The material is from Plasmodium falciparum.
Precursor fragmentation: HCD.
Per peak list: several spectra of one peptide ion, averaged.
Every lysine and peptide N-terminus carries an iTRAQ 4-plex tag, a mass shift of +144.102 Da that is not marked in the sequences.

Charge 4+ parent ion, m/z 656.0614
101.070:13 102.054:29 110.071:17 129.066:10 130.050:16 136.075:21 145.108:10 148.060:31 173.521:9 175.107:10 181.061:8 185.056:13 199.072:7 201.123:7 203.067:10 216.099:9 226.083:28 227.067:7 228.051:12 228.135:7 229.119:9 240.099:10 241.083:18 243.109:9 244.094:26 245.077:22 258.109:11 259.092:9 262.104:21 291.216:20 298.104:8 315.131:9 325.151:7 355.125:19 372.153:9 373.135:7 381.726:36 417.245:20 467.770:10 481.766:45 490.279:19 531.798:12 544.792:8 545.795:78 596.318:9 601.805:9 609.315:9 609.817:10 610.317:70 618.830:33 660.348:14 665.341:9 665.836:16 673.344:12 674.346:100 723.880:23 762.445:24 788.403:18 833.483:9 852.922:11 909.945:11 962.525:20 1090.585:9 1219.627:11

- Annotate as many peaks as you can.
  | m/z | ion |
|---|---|
| 101.07 | immonium Q |
| 102.05 | immonium E |
| 130.05 | y1-H2O |
| 145.11 | whole tag |
| 148.06 | y1 |
| 201.12 | int(VE-CO) |
| 228.14 | int(QV) |
| 229.12 | int(VE) |
| 240.10 | int(EQ-H2O) |
| 241.08 | int(EE-H2O) |
| 243.11 | int(QN) |
| 244.09 | y2-H2O |
| 245.08 | y2-NH3 |
| 258.11 | int(EQ) |
| 259.09 | int(EE) |
| 262.10 | y2 |
| 315.13 | y3-H2O |
| 355.13 | int(EEN-H2O) |
| 372.15 | int(QNE) |
| 373.14 | int(EEN) |
| 381.73 | b4++ |
| 417.25 | b5++ |
| 481.77 | b6++ |
| 545.80 | b7++ |
| 601.81 | b8-NH3++ |
| 610.32 | b8++ |
| 665.34 | b9-H2O++ |
| 665.84 | b9-NH3++ |
| 674.35 | b9++ |
| 723.88 | b10++ |
| 762.45 | b4 |
| 788.40 | b11++ |
| 833.48 | b5 |
| 852.92 | b12++ |
| 909.95 | b13++ |
| 962.53 | b6 |
| 1090.59 | b7 |
| 1219.63 | b8 |

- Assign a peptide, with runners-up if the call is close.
  VKMDAEQEQVEENVQNEANE
Certainty: confident

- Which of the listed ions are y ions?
  y1 and y2.

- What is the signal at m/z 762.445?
  m/z 762.445 is due to b4, that is, the first 4 residues (VKMD), charge 1+.